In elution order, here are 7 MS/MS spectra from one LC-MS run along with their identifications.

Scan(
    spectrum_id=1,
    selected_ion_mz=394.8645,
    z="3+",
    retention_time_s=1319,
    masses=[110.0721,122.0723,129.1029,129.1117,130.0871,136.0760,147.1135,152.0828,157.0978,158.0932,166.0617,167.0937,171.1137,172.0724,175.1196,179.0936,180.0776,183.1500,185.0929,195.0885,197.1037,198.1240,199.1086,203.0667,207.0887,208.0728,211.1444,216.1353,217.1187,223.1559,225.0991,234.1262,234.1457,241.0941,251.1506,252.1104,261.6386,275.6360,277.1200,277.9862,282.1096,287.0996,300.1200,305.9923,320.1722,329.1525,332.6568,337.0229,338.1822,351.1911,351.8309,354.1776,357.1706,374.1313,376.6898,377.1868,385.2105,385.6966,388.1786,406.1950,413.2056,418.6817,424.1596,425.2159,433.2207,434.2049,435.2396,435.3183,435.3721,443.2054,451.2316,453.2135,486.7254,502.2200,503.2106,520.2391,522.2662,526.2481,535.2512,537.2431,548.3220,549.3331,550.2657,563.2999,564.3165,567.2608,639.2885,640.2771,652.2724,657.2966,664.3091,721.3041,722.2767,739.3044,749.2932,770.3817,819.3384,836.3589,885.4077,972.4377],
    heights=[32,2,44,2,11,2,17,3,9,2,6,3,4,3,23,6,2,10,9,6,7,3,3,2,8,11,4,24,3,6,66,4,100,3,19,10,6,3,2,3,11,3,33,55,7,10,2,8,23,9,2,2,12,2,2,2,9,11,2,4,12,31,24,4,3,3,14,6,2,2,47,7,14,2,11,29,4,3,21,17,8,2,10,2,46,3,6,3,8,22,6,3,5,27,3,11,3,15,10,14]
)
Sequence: LPSDLHNGDSK
Confidence in the match: very strong, 99%
Theoretical neutral mass: 1181.5677 Da
Mass error: +3.4 ppm
Bond coverage: 9 of 10
From protein: Sulfotransferase 4A1 (SULT4A1, Q9BR01)
Organism: Homo sapiens
Observed mass: 1181.572 Da
Marked peaks: 147.1135 -> y1 +K, 234.1457 -> y2 +S, 406.1950 -> y4 +GD, 520.2391 -> y5 +N, 657.2966 -> y6 +H, 329.1525 -> y6 2+, 770.3817 -> y7 +L, 385.6966 -> y7 2+, 885.4077 -> y8 +D, 443.2054 -> y8 2+, 972.4377 -> y9 +S, 486.7254 -> y9 2+, 535.2512 -> y10 2+ +P, 357.1706 -> y10 3+, 211.1444 -> b2 +LP, 413.2056 -> b4 +SD, 129.1029 -> y1-H2O, 130.0871 -> y1-NH3, 216.1353 -> y2-H2O, 217.1187 -> y2-NH3, 195.0885 -> y4-NH3 2+, 503.2106 -> y5-NH3, 252.1104 -> y5-NH3 2+, 639.2885 -> y6-H2O, 640.2771 -> y6-NH3, 376.6898 -> y7-H2O 2+, 434.2049 -> y8-H2O 2+, 526.2481 -> y10-H2O 2+, 183.1500 -> a2, 385.2105 -> a4, 282.1096 -> internal-PSD-H2O, 287.0996 -> internal-NGD, 300.1200 -> internal-PSD, 374.1313 -> internal-NGDS, 424.1596 -> internal-HNGD, 453.2135 -> internal-SDLH, 550.2657 -> internal-PSDLH, 664.3091 -> internal-PSDLHN, 110.0721 -> imm(H)

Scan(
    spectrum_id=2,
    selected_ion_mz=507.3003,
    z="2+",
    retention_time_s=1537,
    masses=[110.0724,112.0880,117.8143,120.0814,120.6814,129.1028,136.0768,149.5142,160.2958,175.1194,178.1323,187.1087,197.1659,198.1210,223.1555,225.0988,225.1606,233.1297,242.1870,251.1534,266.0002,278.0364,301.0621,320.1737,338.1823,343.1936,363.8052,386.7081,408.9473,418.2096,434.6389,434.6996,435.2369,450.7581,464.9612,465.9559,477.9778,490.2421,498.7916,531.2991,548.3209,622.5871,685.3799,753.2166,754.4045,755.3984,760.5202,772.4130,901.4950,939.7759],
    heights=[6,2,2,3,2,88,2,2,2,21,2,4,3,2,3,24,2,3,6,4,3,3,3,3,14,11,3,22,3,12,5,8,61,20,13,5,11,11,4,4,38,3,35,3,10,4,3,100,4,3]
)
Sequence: IKSHLPYR
Confidence in the match: very strong, 99%
Theoretical neutral mass: 1012.5818 Da
Mass error: +4.2 ppm
Bond coverage: 7 of 7
From protein: Sulfotransferase 4A1 (SULT4A1, Q9BR01)
Organism: Homo sapiens
Observed mass: 1012.586 Da
Marked peaks: 175.1194 -> y1 +R, 338.1823 -> y2 +Y, 435.2369 -> y3 +P, 548.3209 -> y4 +L, 685.3799 -> y5 +H, 343.1936 -> y5 2+, 772.4130 -> y6 +S, 386.7081 -> y6 2+, 450.7581 -> y7 2+ +K, 242.1870 -> b2 +IK, 320.1737 -> y2-H2O, 418.2096 -> y3-NH3, 531.2991 -> y4-NH3, 754.4045 -> y6-H2O, 225.1606 -> b2-NH3, 498.7916 -> p-NH3 2+, 223.1555 -> internal-HL-CO, 225.0988 -> internal-SH, 251.1534 -> internal-HL, 110.0724 -> imm(H), 112.0880 -> imm(R-NH3), 136.0768 -> imm(Y)

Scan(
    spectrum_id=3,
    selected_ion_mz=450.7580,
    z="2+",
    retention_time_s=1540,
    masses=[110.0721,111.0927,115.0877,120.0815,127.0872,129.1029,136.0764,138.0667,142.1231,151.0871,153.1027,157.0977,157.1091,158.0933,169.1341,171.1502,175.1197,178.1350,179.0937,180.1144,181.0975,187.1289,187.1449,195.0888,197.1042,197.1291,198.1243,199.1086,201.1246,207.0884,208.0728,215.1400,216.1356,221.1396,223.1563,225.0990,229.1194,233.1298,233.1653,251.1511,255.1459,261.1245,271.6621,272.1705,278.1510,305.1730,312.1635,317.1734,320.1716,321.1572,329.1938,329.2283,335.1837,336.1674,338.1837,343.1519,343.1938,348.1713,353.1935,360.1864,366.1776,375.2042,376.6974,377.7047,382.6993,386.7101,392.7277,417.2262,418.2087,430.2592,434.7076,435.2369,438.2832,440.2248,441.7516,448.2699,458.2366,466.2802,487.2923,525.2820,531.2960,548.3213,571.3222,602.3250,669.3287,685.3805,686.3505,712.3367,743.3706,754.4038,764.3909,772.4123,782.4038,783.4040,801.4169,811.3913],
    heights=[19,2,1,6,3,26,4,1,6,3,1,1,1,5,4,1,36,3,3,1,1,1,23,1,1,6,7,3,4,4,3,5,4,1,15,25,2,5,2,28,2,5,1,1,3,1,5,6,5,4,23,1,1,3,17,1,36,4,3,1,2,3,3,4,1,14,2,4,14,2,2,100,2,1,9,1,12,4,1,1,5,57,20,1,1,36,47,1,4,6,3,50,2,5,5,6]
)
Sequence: KSHLPYR
Confidence in the match: very strong, 99%
Theoretical neutral mass: 899.4977 Da
Mass error: +4.1 ppm
Bond coverage: 6 of 6
From protein: Sulfotransferase 4A1 (SULT4A1, Q9BR01)
Organism: Homo sapiens
Observed mass: 899.501 Da
Marked peaks: 175.1197 -> y1 +R, 338.1837 -> y2 +Y, 435.2369 -> y3 +P, 548.3213 -> y4 +L, 685.3805 -> y5 +H, 343.1938 -> y5 2+, 772.4123 -> y6 +S, 386.7101 -> y6 2+, 216.1356 -> b2 +KS, 353.1935 -> b3 +H, 466.2802 -> b4 +L, 157.1091 -> y1-H2O, 158.0933 -> y1-NH3, 320.1716 -> y2-H2O, 321.1572 -> y2-NH3, 417.2262 -> y3-H2O, 418.2087 -> y3-NH3, 531.2960 -> y4-NH3, 754.4038 -> y6-H2O, 377.7047 -> y6-H2O 2+, 198.1243 -> b2-H2O, 199.1086 -> b2-NH3, 335.1837 -> b3-H2O, 336.1674 -> b3-NH3, 448.2699 -> b4-H2O, 438.2832 -> a4, 441.7516 -> p-H2O 2+, 197.1042 -> internal-SH-CO, 207.0884 -> internal-SH-H2O, 223.1563 -> internal-HL-CO, 225.0990 -> internal-SH, 233.1298 -> internal-PY-CO, 251.1511 -> internal-HL, 261.1245 -> internal-PY, 110.0721 -> imm(H), 136.0764 -> imm(Y)

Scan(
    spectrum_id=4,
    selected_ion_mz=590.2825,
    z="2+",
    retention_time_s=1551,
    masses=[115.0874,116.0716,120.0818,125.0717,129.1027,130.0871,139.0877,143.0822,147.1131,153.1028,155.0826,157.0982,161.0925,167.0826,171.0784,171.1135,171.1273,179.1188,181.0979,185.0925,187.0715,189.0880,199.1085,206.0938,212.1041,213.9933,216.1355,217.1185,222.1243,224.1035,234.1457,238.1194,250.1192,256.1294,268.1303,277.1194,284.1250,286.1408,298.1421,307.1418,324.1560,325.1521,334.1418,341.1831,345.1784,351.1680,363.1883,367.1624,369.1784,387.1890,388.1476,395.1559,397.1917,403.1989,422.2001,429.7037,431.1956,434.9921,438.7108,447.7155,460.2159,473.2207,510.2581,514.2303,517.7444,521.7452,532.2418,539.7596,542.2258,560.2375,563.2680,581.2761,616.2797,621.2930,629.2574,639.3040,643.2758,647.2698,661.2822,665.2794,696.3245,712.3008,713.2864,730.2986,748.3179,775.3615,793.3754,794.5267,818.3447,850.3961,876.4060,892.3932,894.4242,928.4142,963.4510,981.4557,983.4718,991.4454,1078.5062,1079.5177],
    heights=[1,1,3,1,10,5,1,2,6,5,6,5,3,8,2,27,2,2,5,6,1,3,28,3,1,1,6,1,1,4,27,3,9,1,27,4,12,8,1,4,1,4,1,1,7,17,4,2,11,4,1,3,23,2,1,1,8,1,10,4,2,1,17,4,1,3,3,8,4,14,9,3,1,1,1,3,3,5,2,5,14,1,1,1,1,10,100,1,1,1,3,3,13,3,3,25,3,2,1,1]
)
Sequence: TPSTPGEFESK
Confidence in the match: very strong, 99%
Theoretical neutral mass: 1178.5455 Da
Mass error: +4.2 ppm
Bond coverage: 10 of 10
From protein: Sulfotransferase 4A1 (SULT4A1, Q9BR01)
Organism: Homo sapiens
Observed mass: 1178.550 Da
Marked peaks: 147.1131 -> y1 +K, 234.1457 -> y2 +S, 363.1883 -> y3 +E, 510.2581 -> y4 +F, 639.3040 -> y5 +E, 696.3245 -> y6 +G, 793.3754 -> y7 +P, 397.1917 -> y7 2+, 894.4242 -> y8 +T, 447.7155 -> y8 2+, 981.4557 -> y9 +S, 1078.5062 -> y10 +P, 539.7596 -> y10 2+, 199.1085 -> b2 +TP, 286.1408 -> b3 +S, 387.1890 -> b4 +T, 129.1027 -> y1-H2O, 130.0871 -> y1-NH3, 216.1355 -> y2-H2O, 217.1185 -> y2-NH3, 345.1784 -> y3-H2O, 621.2930 -> y5-H2O, 775.3615 -> y7-H2O, 876.4060 -> y8-H2O, 438.7108 -> y8-H2O 2+, 963.4510 -> y9-H2O, 181.0979 -> b2-H2O, 268.1303 -> b3-H2O, 369.1784 -> b4-H2O, 928.4142 -> b9-H2O, 171.1135 -> a2, 581.2761 -> p-H2O 2+, 155.0826 -> internal-PG, 157.0982 -> internal-PS-CO, 161.0925 -> internal-ST-CO, 167.0826 -> internal-PS-H2O, 171.0784 -> internal-ST-H2O, 185.0925 -> internal-PS, 187.0715 -> internal-GE, 189.0880 -> internal-ST, 238.1194 -> internal-TPG-H2O, 256.1294 -> internal-TPG, 277.1194 -> internal-EF, 284.1250 -> internal-PGE, 334.1418 -> internal-GEF, 431.1956 -> internal-PGEF, 560.2375 -> internal-PGEFE, 647.2698 -> internal-PGEFES, 120.0818 -> imm(F), 1079.5177 -> y10 isotope

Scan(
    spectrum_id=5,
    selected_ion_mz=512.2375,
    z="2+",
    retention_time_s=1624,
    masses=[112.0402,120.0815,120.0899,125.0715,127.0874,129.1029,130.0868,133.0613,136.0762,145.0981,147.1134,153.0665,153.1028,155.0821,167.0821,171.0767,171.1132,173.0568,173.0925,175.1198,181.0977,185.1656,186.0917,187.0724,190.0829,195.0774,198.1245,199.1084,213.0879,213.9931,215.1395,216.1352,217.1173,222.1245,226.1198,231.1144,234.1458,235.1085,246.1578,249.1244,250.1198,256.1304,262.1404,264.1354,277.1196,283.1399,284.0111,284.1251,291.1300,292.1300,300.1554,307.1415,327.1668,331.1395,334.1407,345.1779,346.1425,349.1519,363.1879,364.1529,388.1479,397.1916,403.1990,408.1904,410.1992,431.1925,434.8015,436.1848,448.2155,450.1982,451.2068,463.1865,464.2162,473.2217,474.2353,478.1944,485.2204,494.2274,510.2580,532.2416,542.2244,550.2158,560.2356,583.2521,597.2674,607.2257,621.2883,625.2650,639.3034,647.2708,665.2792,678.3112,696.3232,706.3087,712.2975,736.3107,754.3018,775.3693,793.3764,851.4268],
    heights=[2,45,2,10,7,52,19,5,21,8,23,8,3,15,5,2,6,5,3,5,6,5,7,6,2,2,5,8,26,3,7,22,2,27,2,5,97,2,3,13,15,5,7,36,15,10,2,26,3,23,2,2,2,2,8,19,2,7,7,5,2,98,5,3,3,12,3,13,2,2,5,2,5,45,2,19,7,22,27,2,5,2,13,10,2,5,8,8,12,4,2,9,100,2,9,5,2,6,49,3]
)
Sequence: [Acetyl]-STPGEFESK
Confidence in the match: very strong, 99%
Theoretical neutral mass: 1022.4557 Da
Mass error: +4.7 ppm
Bond coverage: 7 of 8
From protein: Sulfotransferase 4A1 (SULT4A1, Q9BR01)
Organism: Homo sapiens
Observed mass: 1022.460 Da
Marked peaks: 147.1134 -> y1 +K, 234.1458 -> y2 +S, 363.1879 -> y3 +E, 510.2580 -> y4 +F, 639.3034 -> y5 +E, 696.3232 -> y6 +G, 793.3764 -> y7 +P, 397.1916 -> y7 2+, 129.1029 -> y1-H2O, 130.0868 -> y1-NH3, 216.1352 -> y2-H2O, 217.1173 -> y2-NH3, 345.1779 -> y3-H2O, 621.2883 -> y5-H2O, 678.3112 -> y6-H2O, 775.3693 -> y7-H2O, 213.0879 -> b2-H2O, 300.1554 -> a3, 127.0874 -> internal-PG-CO, 155.0821 -> internal-PG, 171.1132 -> internal-TP-CO, 181.0977 -> internal-TP-H2O, 187.0724 -> internal-GE, 199.1084 -> internal-TP, 249.1244 -> internal-EF-CO, 256.1304 -> internal-TPG, 277.1196 -> internal-EF, 284.1251 -> internal-PGE, 334.1407 -> internal-GEF, 346.1425 -> internal-FES-H2O, 364.1529 -> internal-FES, 431.1925 -> internal-PGEF, 463.1865 -> internal-GEFE, 560.2356 -> internal-PGEFE, 647.2708 -> internal-PGEFES, 120.0815 -> imm(F)

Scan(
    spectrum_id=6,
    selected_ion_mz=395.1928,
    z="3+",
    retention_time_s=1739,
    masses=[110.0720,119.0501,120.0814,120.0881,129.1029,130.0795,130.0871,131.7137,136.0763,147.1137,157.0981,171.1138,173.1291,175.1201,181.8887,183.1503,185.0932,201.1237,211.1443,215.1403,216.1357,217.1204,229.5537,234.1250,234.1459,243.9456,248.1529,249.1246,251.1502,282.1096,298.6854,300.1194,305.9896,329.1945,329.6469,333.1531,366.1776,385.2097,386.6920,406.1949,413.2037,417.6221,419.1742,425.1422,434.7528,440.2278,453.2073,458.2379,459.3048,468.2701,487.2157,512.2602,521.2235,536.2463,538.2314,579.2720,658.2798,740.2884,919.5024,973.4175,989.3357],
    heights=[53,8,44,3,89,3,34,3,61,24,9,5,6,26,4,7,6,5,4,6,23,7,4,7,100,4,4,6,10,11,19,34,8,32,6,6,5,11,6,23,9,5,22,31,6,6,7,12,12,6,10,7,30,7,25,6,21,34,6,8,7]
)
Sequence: LPSDLHN[Deamidated]GDSK
Confidence in the match: very strong, 99%
Theoretical neutral mass: 1182.5517 Da
Mass error: +4.1 ppm
Bond coverage: 7 of 10
From protein: Sulfotransferase 4A1 (SULT4A1, Q9BR01)
Organism: Homo sapiens
Observed mass: 1182.557 Da
Marked peaks: 147.1137 -> y1 +K, 234.1459 -> y2 +S, 406.1949 -> y4 +GD, 521.2235 -> y5 +N[Deamidated], 658.2798 -> y6 +H, 329.6469 -> y6 2+, 973.4175 -> y9 +SDL, 487.2157 -> y9 2+, 211.1443 -> b2 +LP, 413.2037 -> b4 +SD, 129.1029 -> y1-H2O, 130.0871 -> y1-NH3, 216.1357 -> y2-H2O, 217.1204 -> y2-NH3, 183.1503 -> a2, 385.2097 -> a4, 282.1096 -> internal-PSD-H2O, 300.1194 -> internal-PSD, 366.1776 -> internal-DLH, 425.1422 -> internal-HN[Deamidated]GD, 453.2073 -> internal-SDLH, 110.0720 -> imm(H)

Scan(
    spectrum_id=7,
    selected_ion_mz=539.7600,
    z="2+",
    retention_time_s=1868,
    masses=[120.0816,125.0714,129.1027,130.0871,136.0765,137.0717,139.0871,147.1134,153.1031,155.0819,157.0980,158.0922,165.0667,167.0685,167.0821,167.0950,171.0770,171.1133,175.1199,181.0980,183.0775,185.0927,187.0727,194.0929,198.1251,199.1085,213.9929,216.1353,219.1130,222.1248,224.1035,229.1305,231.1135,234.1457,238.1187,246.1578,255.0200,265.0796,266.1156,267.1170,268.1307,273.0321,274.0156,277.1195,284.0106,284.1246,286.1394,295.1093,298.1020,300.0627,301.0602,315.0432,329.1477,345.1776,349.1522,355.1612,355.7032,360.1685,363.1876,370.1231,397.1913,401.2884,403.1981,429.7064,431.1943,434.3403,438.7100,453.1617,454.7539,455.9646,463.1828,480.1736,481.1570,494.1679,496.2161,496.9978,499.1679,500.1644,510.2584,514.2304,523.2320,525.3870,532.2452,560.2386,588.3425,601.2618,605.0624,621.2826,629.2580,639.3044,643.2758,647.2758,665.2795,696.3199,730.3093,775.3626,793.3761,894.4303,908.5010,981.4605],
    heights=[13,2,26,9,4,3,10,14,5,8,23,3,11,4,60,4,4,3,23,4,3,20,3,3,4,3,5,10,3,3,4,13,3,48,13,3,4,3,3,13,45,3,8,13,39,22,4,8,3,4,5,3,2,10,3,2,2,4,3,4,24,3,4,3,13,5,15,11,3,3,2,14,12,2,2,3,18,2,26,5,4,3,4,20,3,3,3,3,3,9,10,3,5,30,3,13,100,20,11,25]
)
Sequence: PSTPGEFESK
Confidence in the match: very strong, 99%
Theoretical neutral mass: 1077.4979 Da
Mass error: +7.0 ppm
Bond coverage: 9 of 9
From protein: Sulfotransferase 4A1 (SULT4A1, Q9BR01)
Organism: Homo sapiens
Observed mass: 1077.505 Da
Marked peaks: 147.1134 -> y1 +K, 234.1457 -> y2 +S, 363.1876 -> y3 +E, 510.2584 -> y4 +F, 639.3044 -> y5 +E, 696.3199 -> y6 +G, 793.3761 -> y7 +P, 397.1913 -> y7 2+, 894.4303 -> y8 +T, 981.4605 -> y9 +S, 185.0927 -> b2 +PS, 286.1394 -> b3 +T, 129.1027 -> y1-H2O, 130.0871 -> y1-NH3, 216.1353 -> y2-H2O, 345.1776 -> y3-H2O, 621.2826 -> y5-H2O, 775.3626 -> y7-H2O, 438.7100 -> y8-H2O 2+, 167.0821 -> b2-H2O, 268.1307 -> b3-H2O, 157.0980 -> a2, 155.0819 -> internal-PG, 171.1133 -> internal-TP-CO, 181.0980 -> internal-TP-H2O, 187.0727 -> internal-GE, 199.1085 -> internal-TP, 266.1156 -> internal-PGE-H2O, 277.1195 -> internal-EF, 284.1246 -> internal-PGE, 431.1943 -> internal-PGEF, 463.1828 -> internal-GEFE, 560.2386 -> internal-PGEFE, 120.0816 -> imm(F)

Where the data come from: Sampled organism(s): Homo sapiens. Note that fragmentation was by HCD.